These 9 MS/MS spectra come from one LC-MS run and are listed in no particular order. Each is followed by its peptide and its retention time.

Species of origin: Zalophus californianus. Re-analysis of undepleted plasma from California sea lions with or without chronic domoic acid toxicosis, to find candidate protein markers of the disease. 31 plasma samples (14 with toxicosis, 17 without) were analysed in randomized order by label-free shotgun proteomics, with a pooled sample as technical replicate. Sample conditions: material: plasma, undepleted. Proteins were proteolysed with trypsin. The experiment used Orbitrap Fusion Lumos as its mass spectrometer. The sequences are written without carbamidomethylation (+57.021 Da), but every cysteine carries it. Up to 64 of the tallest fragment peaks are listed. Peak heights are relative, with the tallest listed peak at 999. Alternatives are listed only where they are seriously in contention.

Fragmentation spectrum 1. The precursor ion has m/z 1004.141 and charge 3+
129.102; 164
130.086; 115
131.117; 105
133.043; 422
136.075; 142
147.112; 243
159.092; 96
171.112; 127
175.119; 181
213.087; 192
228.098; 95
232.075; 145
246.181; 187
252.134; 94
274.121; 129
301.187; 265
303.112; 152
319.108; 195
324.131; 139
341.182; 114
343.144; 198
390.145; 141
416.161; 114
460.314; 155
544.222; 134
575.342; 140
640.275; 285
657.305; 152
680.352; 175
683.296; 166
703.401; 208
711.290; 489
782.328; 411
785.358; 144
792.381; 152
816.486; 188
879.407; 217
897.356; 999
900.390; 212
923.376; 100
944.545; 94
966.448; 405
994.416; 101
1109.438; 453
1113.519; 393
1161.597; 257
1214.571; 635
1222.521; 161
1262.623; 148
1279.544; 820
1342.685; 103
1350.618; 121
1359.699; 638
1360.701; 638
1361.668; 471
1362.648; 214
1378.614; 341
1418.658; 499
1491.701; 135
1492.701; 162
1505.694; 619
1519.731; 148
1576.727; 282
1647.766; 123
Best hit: DAGGCLHADPDLGVLCPTGCQLQDTLVK
Confidence: secure, 99%
Matched peaks: 897.356 -> b(9), 1279.544 -> b(13), 1359.699 -> y(12), 1360.701 -> y(12) isotope, 711.290 -> b(7), 1109.438 -> b(11), 133.043 -> imm C(cam), 782.328 -> b(8), 1378.614 -> b(14), 640.275 -> b(13)²⁺, 1161.597 -> y(10), 147.112 -> y(1), 703.401 -> y(6), 319.108 -> int TGC, 213.087 -> int DP, 816.486 -> y(7), 246.181 -> y(2), 680.352 -> y(12)²⁺, 683.296 -> a(7), 129.102 -> y(1)-H2O, 1492.701 -> b(15) isotope, 1222.521 -> b(12), 460.314 -> y(4), 657.305 -> int PTGCQL, 1519.731 -> y(13), 575.342 -> y(5), 324.131 -> int HAD, 1491.701 -> b(15), 544.222 -> int PTGCQ, 274.121 -> int CL, 171.112 -> int LG, 1350.618 -> a(14), 130.086 -> y(1)-NH3, 416.161 -> int CPTG, 994.416 -> b(10), 944.545 -> y(8)
Elution time: 67.7 minutes

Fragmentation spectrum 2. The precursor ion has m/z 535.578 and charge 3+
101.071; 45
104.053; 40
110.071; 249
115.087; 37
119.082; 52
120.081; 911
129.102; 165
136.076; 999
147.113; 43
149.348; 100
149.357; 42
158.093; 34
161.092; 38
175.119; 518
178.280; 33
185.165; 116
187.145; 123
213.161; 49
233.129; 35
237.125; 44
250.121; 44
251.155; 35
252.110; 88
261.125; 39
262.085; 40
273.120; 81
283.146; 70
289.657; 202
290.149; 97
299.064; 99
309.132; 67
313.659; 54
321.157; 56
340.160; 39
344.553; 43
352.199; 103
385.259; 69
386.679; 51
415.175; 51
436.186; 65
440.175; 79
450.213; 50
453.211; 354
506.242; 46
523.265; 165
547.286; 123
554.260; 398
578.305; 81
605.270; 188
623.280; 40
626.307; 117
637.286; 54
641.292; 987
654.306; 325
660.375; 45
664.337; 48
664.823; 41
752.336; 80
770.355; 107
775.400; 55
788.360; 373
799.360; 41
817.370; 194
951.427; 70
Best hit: TIHNGMYFSTYDR
Confidence: secure, 99%
Matched peaks: 136.076 -> imm Y, 641.292 -> y(5), 120.081 -> imm F, 175.119 -> y(1), 554.260 -> y(4), 788.360 -> y(6), 453.211 -> y(3), 654.306 -> b(6), 110.071 -> imm H, 817.370 -> b(7), 523.265 -> b(5), 187.145 -> a(2), 626.307 -> a(6), 770.355 -> y(6)-H2O, 352.199 -> b(3), 290.149 -> y(2), 252.110 -> int HN, 273.120 -> y(2)-NH3, 752.336 -> y(12)²⁺, 440.175 -> int HNGM, 951.427 -> y(7), 309.132 -> int HNG, 436.186 -> y(3)-NH3, 506.242 -> b(5)-NH3, 799.360 -> b(7)-H2O, 104.053 -> imm M, 623.280 -> y(5)-H2O, 158.093 -> y(1)-NH3
Elution time: 40.7 minutes

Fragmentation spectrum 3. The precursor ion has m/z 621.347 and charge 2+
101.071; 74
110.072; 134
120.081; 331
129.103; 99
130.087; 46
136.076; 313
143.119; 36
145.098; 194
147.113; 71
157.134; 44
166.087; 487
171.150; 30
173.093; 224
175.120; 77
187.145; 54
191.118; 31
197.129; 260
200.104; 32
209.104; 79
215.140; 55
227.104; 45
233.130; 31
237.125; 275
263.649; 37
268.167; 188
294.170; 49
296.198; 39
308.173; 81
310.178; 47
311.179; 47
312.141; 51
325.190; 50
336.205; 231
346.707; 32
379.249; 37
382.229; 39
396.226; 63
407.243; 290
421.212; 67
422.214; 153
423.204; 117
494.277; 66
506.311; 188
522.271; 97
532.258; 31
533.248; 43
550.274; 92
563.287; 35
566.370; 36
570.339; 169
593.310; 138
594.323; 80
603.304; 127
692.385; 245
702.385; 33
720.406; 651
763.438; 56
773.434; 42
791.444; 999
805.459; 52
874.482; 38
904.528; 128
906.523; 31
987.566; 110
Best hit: VVHAVDVALTAF
Confidence: secure, 99%
Matched peaks: 791.444 -> b(8), 720.406 -> b(7), 166.087 -> y(1), 120.081 -> imm F, 407.243 -> b(4), 237.125 -> y(2), 197.129 -> int LT-H2O, 336.205 -> b(3), 173.093 -> int TA, 145.098 -> int TA-CO, 506.311 -> b(5), 110.072 -> imm H, 904.528 -> b(9), 423.204 -> int HAVD, 987.566 -> b(10)-H2O, 308.173 -> int VHA, 209.104 -> int HA, 396.226 -> b(8)²⁺, 215.140 -> int LT, 187.145 -> int LT-CO, 773.434 -> b(8)-H2O, 379.249 -> a(4), 171.150 -> a(2)
Elution time: 63.8 minutes

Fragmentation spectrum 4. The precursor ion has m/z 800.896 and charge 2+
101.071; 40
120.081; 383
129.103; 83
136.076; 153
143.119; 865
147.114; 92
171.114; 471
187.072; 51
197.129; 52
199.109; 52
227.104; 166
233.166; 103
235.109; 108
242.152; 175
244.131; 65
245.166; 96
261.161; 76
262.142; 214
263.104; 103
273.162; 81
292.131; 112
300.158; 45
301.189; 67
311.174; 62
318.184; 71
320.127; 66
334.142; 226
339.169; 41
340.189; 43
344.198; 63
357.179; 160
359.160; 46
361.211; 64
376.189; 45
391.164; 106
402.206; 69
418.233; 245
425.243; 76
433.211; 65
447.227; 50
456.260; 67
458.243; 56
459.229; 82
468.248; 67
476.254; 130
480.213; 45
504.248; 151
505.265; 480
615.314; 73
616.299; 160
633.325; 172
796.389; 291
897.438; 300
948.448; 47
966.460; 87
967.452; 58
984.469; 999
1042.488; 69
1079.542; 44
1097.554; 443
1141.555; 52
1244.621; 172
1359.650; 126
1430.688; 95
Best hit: GIADFLSTYQSGVDK
Confidence: secure, 99%
Matched peaks: 984.469 -> y(9), 143.119 -> a(2), 505.265 -> y(5), 171.114 -> b(2), 1097.554 -> y(10), 120.081 -> imm F, 897.438 -> y(8), 796.389 -> y(7), 418.233 -> y(4), 334.142 -> int ADF, 262.142 -> y(2), 242.152 -> b(3), 633.325 -> y(6), 1244.621 -> y(11), 357.179 -> b(4), 616.299 -> y(6)-NH3, 136.076 -> imm Y, 504.248 -> b(5), 476.254 -> a(5), 1359.650 -> y(12), 292.131 -> int YQ, 235.109 -> int DF-CO, 263.104 -> int DF, 233.166 -> int FL-CO, 1430.688 -> y(13), 147.114 -> y(1), 966.460 -> y(9)-H2O, 129.103 -> y(1)-H2O, 261.161 -> int FL, 615.314 -> y(6)-H2O, 244.131 -> y(2)-H2O, 361.211 -> y(3), 967.452 -> y(9)-NH3, 187.072 -> int AD, 447.227 -> int IADF, 359.160 -> int SGVD, 480.213 -> int STYQ, 300.158 -> int IAD, 376.189 -> int DFL, 1079.542 -> y(10)-H2O, 339.169 -> b(4)-H2O, 101.071 -> imm Q
Elution time: 68.0 minutes

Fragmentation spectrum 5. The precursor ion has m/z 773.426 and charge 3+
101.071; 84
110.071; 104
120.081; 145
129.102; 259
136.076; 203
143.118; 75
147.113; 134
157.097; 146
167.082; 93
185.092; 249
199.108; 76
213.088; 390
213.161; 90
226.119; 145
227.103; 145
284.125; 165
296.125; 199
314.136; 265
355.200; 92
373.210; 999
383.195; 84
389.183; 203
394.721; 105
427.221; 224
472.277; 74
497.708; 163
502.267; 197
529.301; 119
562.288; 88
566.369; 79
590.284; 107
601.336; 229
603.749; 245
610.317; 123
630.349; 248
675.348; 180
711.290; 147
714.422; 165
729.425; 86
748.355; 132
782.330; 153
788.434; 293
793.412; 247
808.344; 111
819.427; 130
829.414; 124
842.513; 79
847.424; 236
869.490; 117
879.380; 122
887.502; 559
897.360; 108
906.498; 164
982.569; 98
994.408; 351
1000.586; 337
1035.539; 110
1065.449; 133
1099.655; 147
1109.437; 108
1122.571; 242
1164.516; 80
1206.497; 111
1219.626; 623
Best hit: ASKPQYLVLVPSELYTGVPEK
Confidence: secure, 99%
Matched peaks: 373.210 -> y(3), 1219.626 -> y(11), 887.502 -> b(8), 1000.586 -> b(9), 788.434 -> b(7), 314.136 -> int PSE, 129.102 -> y(1)-H2O, 185.092 -> int PS, 630.349 -> y(6), 793.412 -> y(7), 1122.571 -> y(10), 601.336 -> int PQYLV, 427.221 -> int PSEL, 136.076 -> imm Y, 389.183 -> int PQY, 296.125 -> int PSE-H2O, 502.267 -> int PQYL, 675.348 -> b(6), 714.422 -> int PQYLVL, 906.498 -> y(8), 1099.655 -> b(10), 157.097 -> int GV, 226.119 -> int PQ, 227.103 -> int PE, 147.113 -> y(1), 610.317 -> y(11)²⁺, 529.301 -> y(5), 869.490 -> b(8)-H2O, 1035.539 -> y(9), 590.284 -> int PSELY, 394.721 -> b(7)²⁺, 982.569 -> b(9)-H2O, 167.082 -> int PS-H2O, 355.200 -> y(3)-H2O, 213.161 -> int LV, 383.195 -> int GVPE, 101.071 -> imm Q, 199.108 -> int PE-CO, 472.277 -> y(4)
Elution time: 66.0 minutes

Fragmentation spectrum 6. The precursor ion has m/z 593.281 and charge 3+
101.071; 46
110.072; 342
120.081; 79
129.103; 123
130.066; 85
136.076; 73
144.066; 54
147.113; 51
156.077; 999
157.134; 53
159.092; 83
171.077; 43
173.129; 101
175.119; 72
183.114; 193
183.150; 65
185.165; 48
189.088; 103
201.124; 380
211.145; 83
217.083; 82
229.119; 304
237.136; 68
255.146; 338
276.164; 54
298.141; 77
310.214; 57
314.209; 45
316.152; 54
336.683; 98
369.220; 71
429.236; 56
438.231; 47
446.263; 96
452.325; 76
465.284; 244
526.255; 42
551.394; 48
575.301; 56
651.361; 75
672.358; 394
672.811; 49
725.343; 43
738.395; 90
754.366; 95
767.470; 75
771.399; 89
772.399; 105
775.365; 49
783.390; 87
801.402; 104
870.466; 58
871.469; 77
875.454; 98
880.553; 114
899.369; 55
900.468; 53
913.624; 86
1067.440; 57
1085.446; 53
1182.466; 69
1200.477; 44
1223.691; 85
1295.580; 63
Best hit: LDTSQDGWHSWPIVH
Confidence: secure, 98%
Matched peaks: 156.077 -> y(1), 201.124 -> a(2), 110.072 -> imm H, 255.146 -> y(2), 229.119 -> b(2), 465.284 -> y(4), 189.088 -> int TS, 875.454 -> y(7), 738.395 -> y(6), 211.145 -> int PI, 159.092 -> imm W, 217.083 -> int DT, 651.361 -> y(5), 237.136 -> y(2)-H2O, 183.150 -> int PI-CO, 310.214 -> int PIV, 775.365 -> y(13)²⁺, 672.811 -> y(11)-NH3²⁺, 438.231 -> y(7)²⁺, 101.071 -> imm Q, 171.077 -> int TS-H2O
Elution time: 58.8 minutes

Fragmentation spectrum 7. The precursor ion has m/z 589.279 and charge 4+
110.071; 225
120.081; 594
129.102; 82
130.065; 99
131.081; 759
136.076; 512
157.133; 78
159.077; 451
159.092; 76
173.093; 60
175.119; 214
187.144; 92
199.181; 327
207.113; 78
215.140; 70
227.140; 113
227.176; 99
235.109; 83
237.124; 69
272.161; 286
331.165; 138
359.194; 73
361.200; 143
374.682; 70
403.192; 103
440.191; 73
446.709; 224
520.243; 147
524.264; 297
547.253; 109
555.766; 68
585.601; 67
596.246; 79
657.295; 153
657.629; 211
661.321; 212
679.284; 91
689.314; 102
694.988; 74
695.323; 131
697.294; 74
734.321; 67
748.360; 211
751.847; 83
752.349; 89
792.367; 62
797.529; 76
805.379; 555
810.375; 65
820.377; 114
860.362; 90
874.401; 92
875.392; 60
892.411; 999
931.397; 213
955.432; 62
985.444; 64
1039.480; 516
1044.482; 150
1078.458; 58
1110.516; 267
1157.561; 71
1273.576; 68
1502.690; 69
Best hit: SALLTDNHGATYAFSGSHYWR
Confidence: secure, 99%
Matched peaks: 892.411 -> y(7), 131.081 -> a(2), 120.081 -> imm F, 805.379 -> y(6), 1039.480 -> y(8), 136.076 -> imm Y, 159.077 -> b(2), 199.181 -> int LL-CO, 524.264 -> y(3), 272.161 -> b(3), 1110.516 -> y(9), 110.071 -> imm H, 446.709 -> y(7)²⁺, 175.119 -> y(1), 661.321 -> y(4), 748.360 -> y(5), 657.629 -> y(17)³⁺ isotope, 657.295 -> y(17)³⁺, 520.243 -> y(8)²⁺, 361.200 -> y(2), 331.165 -> y(4)²⁺, 695.323 -> y(18)³⁺ isotope, 820.377 -> y(14)²⁺, 547.253 -> y(14)³⁺, 403.192 -> y(6)²⁺, 227.176 -> int LL, 187.144 -> int LT-CO, 874.401 -> y(7)-H2O, 752.349 -> y(13)²⁺ isotope, 751.847 -> y(13)²⁺, 235.109 -> int YA, 207.113 -> int YA-CO, 159.092 -> imm W, 694.988 -> y(18)³⁺, 374.682 -> y(5)²⁺, 215.140 -> int LT, 1502.690 -> y(13), 555.766 -> y(9)²⁺, 1273.576 -> y(10), 985.444 -> y(17)²⁺, 173.093 -> int AT, 875.392 -> y(7)-NH3
Elution time: 51.4 minutes

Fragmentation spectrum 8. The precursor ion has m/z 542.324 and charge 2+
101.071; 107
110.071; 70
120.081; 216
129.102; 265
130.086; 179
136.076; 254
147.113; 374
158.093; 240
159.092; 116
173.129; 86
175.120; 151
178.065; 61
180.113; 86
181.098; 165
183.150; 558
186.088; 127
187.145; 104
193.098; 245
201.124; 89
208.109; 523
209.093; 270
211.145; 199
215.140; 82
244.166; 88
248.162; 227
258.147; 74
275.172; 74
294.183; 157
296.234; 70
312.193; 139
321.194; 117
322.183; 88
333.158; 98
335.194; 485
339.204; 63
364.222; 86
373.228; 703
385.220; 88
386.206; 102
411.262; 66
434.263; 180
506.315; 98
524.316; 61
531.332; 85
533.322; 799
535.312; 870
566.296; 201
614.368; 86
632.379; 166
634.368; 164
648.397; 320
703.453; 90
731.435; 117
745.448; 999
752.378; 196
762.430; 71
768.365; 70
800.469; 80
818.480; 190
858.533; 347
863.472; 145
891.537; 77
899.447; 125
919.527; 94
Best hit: QPLPITVSTK
Confidence: secure, 99%
Matched peaks: 745.448 -> y(7), 535.312 -> y(5), 533.322 -> parent-H2O²⁺, 373.228 -> y(7)²⁺, 183.150 -> int PL-CO, 208.109 -> b(2)-H2O, 335.194 -> y(3), 147.113 -> y(1), 858.533 -> y(8), 648.397 -> y(6), 209.093 -> b(2)-NH3, 129.102 -> y(1)-H2O, 248.162 -> y(2), 211.145 -> int PL, 818.480 -> b(8)-H2O, 434.263 -> y(4), 130.086 -> y(1)-NH3, 632.379 -> b(6)-H2O, 294.183 -> int PIT-H2O, 312.193 -> int PIT, 321.194 -> b(3)-H2O, 101.071 -> a(1), 187.145 -> int IT-CO, 919.527 -> b(9)-H2O, 201.124 -> int TV, 173.129 -> int TV-CO, 364.222 -> y(7)-H2O²⁺, 531.332 -> b(5)-H2O, 215.140 -> int IT, 411.262 -> int PITV, 339.204 -> b(3)
Elution time: 43.6 minutes

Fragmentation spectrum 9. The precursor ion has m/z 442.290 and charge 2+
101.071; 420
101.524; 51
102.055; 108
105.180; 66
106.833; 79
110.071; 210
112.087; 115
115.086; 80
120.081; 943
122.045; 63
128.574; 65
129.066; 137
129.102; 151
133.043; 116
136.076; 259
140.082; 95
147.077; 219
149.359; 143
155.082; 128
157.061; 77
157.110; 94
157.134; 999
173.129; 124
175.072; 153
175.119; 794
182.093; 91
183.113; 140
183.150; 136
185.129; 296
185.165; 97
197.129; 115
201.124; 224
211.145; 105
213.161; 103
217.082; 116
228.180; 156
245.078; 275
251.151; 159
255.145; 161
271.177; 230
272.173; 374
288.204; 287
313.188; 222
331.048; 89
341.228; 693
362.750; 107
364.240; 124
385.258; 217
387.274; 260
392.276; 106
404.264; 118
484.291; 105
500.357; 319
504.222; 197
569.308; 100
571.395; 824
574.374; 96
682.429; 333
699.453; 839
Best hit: ALQALVLR
Confidence: secure, 99%
Matched peaks: 157.134 -> a(2), 699.453 -> y(6), 571.395 -> y(5), 175.119 -> y(1), 101.071 -> imm Q, 682.429 -> y(6)-NH3, 500.357 -> y(4), 185.129 -> b(2), 288.204 -> y(2), 387.274 -> y(3), 271.177 -> y(2)-NH3, 313.188 -> b(3), 112.087 -> imm R-NH3, 213.161 -> int LV, 185.165 -> int LV-CO, 157.110 -> y(1)-H2O
Elution time: 48.2 minutes